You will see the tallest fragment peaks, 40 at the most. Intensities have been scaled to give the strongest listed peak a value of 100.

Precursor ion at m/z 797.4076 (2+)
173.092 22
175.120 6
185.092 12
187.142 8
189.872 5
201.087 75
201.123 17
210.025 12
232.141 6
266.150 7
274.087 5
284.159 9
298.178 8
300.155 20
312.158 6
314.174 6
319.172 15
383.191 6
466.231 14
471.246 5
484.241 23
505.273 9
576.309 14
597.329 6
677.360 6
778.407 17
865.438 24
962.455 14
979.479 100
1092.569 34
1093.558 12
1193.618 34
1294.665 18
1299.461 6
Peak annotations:
- 979.479: y10
- 201.087: b2
- 1092.569: y11
- 1193.618: y12
- 865.438: y9
- 484.241: b5-H2O
- 173.092: a2
- 300.155: b3
- 1294.665: y13
- 778.407: y8
- 201.123: int(VT)
- 319.172: y3
- 962.455: y10-NH3
- 576.309: y6
- 505.273: y5
- 175.120: y1
- 677.360: y7
- 597.329: b6-H2O
- 383.191: b4-H2O
- 232.141: y2
Candidates, best first:
1) AEVTTINSTTASVSGR	0.99
Elemental formula: C64H112N20O27; Bonds covered: 13 of 15; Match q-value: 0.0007; Species: Leishmania tarentolae; Neutral mass: 1592.801 Da; Order not shown by the fragments: A1-E2, S12-V13

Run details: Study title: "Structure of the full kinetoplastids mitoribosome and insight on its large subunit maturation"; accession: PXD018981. The study covers Leishmania tarentolae and Trypanosoma cruzi cruzi. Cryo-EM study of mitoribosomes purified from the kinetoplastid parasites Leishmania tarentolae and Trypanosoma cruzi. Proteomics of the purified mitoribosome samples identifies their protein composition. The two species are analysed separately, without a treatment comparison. Proteins were cut into peptides with trypsin. Instrument = Q Exactive.